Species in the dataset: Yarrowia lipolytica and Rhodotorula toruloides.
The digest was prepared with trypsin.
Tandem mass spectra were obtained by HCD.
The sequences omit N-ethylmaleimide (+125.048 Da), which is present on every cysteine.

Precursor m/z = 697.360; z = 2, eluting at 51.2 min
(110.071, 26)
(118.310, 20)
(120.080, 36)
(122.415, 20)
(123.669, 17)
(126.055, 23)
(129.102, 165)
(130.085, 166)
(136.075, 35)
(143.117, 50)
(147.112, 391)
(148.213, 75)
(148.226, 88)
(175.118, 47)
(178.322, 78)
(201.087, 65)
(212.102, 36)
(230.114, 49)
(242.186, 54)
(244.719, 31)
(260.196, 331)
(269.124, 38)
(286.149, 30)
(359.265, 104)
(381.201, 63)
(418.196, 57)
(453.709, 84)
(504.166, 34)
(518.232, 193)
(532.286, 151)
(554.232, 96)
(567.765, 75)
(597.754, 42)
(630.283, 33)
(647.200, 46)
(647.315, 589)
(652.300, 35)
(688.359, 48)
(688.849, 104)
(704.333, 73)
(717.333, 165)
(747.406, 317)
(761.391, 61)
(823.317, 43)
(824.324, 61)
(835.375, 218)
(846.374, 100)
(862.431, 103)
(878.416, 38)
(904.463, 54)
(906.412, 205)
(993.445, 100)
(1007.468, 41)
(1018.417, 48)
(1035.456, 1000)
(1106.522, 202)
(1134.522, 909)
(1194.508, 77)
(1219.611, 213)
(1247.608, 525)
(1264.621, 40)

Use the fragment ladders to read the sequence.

Precursor m/z 697.360 at 2+ works out to 1392.705 Da neutral mass.

Here is the y series, read from the C-terminus and starting from water plus a proton (19.018):
y1 147.112: +128.094 = K
y2 260.196: +113.084 = L/I
y3 359.265: +99.069 = V
y 747.406: +388.141 = a stretch of undetermined residues
y 862.431: +115.025 = possibly D
What remains between the final y ion and the whole peptide (MH+)? 531.28 = a stretch of undetermined residues

The b-ion series, read from the N-terminus, with a start of 1.007 (one proton):
b2 286.149: +285.142 = possibly E + R, or V + W (order not shown)
b4 532.286: +246.137 = possibly F + V (order not shown)
b5 647.315: +115.029 = possibly D
b6 704.333: +57.018 = G
b7 835.375: +131.042 = M
b8 906.412: +71.037 = A
b9 1035.456: +129.044 = E
b10 1134.522: +99.066 = V
b11 1247.608: +113.086 = L/I
Difference between MH+ less water and the last b ion: 128.09 = K

What the steps support is [gap 285.142][gap 246.137][gap 115.029]GMAEVLK; they leave the rest open. L stands for leucine or isoleucine, which have the same mass.

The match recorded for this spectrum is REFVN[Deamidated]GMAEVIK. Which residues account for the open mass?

The gap of 285.142 is RE, calculated 285.144.
The gap of 246.137 is FV, calculated 246.137.
The gap of 115.029 is N[Deamidated], calculated 115.027.
Calculated mass 1392.707 Da; observed 1392.705 Da.

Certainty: secure, 99%
Peak assignments:
y1+	147.11
y2+	260.20
y3+	359.27
y7+	747.41
y8+	862.43
b2+	286.15
b4+	532.29
b5+	647.32
b6+	704.33
b7+	835.38
b7++	418.20
b8+	906.41
b8++	453.71
b9+	1035.46
b9++	518.23
b10+	1134.52
b10++	567.77
b11+	1247.61
y1-H2O+	129.10
y1-NH3+	130.09
y2-H2O+	242.19
y11-H2O+	1219.61
b2-NH3+	269.12
b5-NH3+	630.28
a8+	878.42
a10+	1106.52
prec-H2O++	688.36
prec-NH3++	688.85
int AE	201.09
immonium F	120.08